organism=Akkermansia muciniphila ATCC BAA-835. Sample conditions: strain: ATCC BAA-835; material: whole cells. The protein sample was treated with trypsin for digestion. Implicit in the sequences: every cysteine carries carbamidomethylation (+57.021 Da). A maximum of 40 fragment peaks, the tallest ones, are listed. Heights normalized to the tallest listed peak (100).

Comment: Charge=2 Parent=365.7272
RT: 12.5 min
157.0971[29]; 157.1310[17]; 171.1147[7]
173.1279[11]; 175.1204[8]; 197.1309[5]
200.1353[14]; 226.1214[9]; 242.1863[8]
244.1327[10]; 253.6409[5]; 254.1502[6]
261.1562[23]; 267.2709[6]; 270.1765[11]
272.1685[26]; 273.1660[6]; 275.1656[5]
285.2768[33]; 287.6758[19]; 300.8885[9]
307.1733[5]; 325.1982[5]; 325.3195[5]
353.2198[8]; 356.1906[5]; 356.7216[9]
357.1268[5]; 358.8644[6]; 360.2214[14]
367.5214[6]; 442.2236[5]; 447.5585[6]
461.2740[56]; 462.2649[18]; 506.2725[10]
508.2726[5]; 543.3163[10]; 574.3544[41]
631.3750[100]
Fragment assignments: 261.16: y2 +NK, 360.22: y3 +V, 461.27: y4 +T, 574.35: y5 +I, 631.38: y6 +G, 157.10: b2 +VG, 270.18: b3 +I, 244.13: y2-17, 353.22: b4-18, 242.19: a3, 356.72: precursor-18(2+)
Possible sequences:
1. VGITVNK (0.98)
Error: +1.9 ppm; Protein: Serine hydroxymethyltransferase (glyA, B2UM06); Protein positions: 483-489; Observed mass: 729.440 Da; Stretches of unproven order: N6-K7